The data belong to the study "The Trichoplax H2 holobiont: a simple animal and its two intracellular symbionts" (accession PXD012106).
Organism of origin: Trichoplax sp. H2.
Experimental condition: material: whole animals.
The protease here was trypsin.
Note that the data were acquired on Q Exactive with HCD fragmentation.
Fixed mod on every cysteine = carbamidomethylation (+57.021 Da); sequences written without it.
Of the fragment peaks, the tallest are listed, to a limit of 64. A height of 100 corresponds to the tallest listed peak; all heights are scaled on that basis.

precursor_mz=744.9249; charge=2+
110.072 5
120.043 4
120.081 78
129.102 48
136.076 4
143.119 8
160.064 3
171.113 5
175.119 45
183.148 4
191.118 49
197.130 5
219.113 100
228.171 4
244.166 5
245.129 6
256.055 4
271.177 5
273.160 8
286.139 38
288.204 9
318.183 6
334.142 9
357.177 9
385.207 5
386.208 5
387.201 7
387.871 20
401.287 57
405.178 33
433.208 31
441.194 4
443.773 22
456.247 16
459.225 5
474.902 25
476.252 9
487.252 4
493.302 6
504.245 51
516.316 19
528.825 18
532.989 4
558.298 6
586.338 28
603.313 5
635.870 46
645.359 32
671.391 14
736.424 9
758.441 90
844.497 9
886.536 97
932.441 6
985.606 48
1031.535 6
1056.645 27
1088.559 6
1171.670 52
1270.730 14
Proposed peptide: FAVDAVKLEDIIR
Certainty: very strong
Chemical formula: C68H113N17O20
Precursor mass error: +0.3 ppm
Matched intensity: 80%
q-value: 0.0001
Order taken from the database: none
Annotated peaks: 120.081 Imm-F; 143.119 int(AV-CO); 171.113 int(AV); 175.119 y1; 191.118 a2; 219.113 b2; 228.171 int(VK); 271.177 y2-NH3; 286.139 int(AVD); 288.204 y2; 318.183 b3; 357.177 int(AVDA); 385.207 int(VDAV); 401.287 y3; 433.208 b4; 443.773 y7^2; 476.252 a5; 493.302 y8^2; 504.245 b5; 516.316 y4; 528.825 y9^2; 586.338 y10^2; 603.313 b6; 635.870 y11^2; 645.359 y5; 671.391 y12^2; 758.441 y6; 844.497 b8; 886.536 y7; 985.606 y8; 1056.645 y9; 1088.559 b10; 1171.670 y10; 1270.730 y11